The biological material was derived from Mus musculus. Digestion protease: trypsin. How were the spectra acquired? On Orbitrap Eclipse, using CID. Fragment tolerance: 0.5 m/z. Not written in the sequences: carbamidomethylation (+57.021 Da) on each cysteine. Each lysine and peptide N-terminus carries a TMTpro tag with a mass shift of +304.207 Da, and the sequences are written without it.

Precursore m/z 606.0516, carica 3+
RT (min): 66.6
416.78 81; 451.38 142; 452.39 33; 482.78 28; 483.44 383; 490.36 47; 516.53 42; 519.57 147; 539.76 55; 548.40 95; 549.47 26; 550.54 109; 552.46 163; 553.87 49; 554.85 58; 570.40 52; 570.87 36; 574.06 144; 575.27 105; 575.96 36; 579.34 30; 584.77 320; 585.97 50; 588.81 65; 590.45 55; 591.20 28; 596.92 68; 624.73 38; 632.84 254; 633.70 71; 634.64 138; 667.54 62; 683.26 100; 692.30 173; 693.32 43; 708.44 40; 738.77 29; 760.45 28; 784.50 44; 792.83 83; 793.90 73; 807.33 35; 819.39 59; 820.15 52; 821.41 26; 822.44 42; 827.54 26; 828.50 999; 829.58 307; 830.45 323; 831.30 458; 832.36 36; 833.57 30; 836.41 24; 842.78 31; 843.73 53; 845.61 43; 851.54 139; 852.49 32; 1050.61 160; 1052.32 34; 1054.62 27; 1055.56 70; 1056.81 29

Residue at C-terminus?
Lysine [K].

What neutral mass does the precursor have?
The value is 1815.133 Da, the product of (m/z − 1.00728) and 3.

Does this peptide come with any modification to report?
No, nothing to report.

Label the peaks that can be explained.
ion	m/z
y1	451.38
y2	552.46
y3	667.54
y5	851.54
b3++	483.44
b6++	632.84
b7++	683.26
y1 iso1	452.39
y5 iso1	852.49

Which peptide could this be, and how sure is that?
1. KLDLADTK (prob. 0.95)